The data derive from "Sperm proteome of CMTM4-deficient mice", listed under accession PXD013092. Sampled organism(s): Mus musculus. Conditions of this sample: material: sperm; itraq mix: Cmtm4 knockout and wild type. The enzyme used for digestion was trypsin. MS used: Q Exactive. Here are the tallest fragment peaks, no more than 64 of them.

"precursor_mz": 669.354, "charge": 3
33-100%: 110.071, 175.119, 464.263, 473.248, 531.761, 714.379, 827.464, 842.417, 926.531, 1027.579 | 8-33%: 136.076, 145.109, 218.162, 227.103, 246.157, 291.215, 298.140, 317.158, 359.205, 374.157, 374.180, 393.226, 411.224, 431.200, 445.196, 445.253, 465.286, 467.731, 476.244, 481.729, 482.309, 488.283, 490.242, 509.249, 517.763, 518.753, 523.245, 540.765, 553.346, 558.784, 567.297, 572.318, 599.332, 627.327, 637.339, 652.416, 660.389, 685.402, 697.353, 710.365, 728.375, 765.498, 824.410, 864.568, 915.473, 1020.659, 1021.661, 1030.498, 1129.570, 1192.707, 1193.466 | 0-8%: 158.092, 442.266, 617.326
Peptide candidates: {"[iTRAQ4plex]-TFAYTNHTVLPEALER": "confident, 99%"}
Chemical formula: C88[13C]3H140N23[15N]O27
Calculated mass: 2005.0391 Da
Matched intensity: 60%
Backbone bonds with an ion: 13 of 15
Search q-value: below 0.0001
Taxon: Mus musculus
Residues the ladder does not order: A13-E15
Fragment annotation: 714.379 = y6+ | 110.071 = immonium H | 175.119 = y1+ | 926.531 = y8+ | 827.464 = y7+ | 1027.579 = y9+ | 464.263 = b3+ | 842.417 = b6+ | 531.761 = b8-H2O++ | 488.283 = y4+ | 490.242 = b7++ | 145.109 = whole tag | 627.327 = b4+ | 298.140 = PEA internal | 136.076 = immonium Y | 540.765 = b8++ | 710.365 = b5-H2O+ | 246.157 = b1+ | 824.410 = b6-H2O+ | 393.226 = b2+ | 728.375 = b5+ | 697.353 = y6-NH3+ | 481.729 = b7-NH3++ | 218.162 = a1+ | 411.224 = LPEA internal | 227.103 = PE internal | 599.332 = a4+ | 617.326 = y5+ | 158.092 = y1-NH3+